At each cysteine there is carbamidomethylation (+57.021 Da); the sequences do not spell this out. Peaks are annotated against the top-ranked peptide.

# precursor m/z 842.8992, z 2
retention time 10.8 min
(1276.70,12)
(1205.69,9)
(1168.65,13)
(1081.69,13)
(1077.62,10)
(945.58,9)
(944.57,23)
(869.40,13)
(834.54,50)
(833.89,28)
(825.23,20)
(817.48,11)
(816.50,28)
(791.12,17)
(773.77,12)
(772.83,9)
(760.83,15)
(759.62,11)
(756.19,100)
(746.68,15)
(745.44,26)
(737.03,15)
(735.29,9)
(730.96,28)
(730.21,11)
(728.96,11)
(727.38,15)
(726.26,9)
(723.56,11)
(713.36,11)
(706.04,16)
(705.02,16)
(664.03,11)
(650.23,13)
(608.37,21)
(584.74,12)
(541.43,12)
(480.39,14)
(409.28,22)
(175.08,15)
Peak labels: 409.28 y3, 480.39 y4, 608.37 y6, 745.44 y7, 816.50 y8, 944.57 y9, 1081.69 y10, 541.43 y10++, 1168.65 y11, 664.03 y13++, 869.40 b9, 1077.62 b11, 1205.69 b13, 1276.70 b14, 727.38 y7-H2O, 713.36 a8, 175.08 b2 or y1, 756.19 y15++ or b16++, 833.89 parent-H2O++, 817.48 y8 M+1, 945.58 y9 M+1
Candidate sequences:
* SSPSSASHQAHGAAPHR - 99%
PTMs: none; Formula: C68H105N27O24; Mass error: +0.8 ppm; Share of listed intensity explained: 58%; Backbone bonds with an ion: 9 of 16; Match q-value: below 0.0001; Source protein: Polo kinase (TGME49_252500, S8F7N5); Residues: 216-232; Protein's organism: Toxoplasma gondii; Neutral mass: 1683.784 Da

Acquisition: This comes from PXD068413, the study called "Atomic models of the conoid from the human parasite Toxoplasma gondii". Sample species: Toxoplasma gondii. The enzyme used for digestion was trypsin. The measurements were made on Orbitrap Eclipse. Fragment tolerance: 0.5 m/z.